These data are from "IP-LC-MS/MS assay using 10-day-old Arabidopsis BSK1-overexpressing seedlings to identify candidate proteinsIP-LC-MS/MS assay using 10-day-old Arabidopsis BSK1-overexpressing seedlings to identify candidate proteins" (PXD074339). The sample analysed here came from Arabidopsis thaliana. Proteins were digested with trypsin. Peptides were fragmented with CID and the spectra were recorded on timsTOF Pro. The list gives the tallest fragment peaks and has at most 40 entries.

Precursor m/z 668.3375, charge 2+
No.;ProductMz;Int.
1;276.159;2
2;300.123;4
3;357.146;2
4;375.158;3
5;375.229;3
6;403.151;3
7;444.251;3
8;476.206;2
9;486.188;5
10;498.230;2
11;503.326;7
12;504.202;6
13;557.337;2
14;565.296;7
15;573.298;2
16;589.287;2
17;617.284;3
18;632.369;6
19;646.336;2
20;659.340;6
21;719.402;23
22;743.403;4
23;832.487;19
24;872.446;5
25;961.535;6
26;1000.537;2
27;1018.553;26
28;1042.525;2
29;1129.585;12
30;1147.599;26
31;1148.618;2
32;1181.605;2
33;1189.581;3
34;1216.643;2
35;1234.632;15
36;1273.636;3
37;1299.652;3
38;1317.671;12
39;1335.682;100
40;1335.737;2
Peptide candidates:
#1 AESSELSPTVSTK - 0.90
Modified residues: none
Formula: C55H94N14O24
Error: +2.9 ppm
Share of listed intensity explained: 55%
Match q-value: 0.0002
Source protein: Uncharacterized protein (AXX17_At2g09080, A0A178VVD0)
Position in protein: 2181-2193
Organism: Arabidopsis thaliana
Residues whose order the peaks leave open: A1-S4, P8-T12
Matched peaks: 632.369 = y6, 719.402 = y7, 832.487 = y8, 961.535 = y9, 375.158 = b4, 504.202 = b5, 617.284 = b6, 1189.581 = b12, 357.146 = b4-H2O, 486.188 = b5-H2O, 476.206 = a5, 589.287 = a6, 659.340 = prec-H2O++, 1335.682 = prec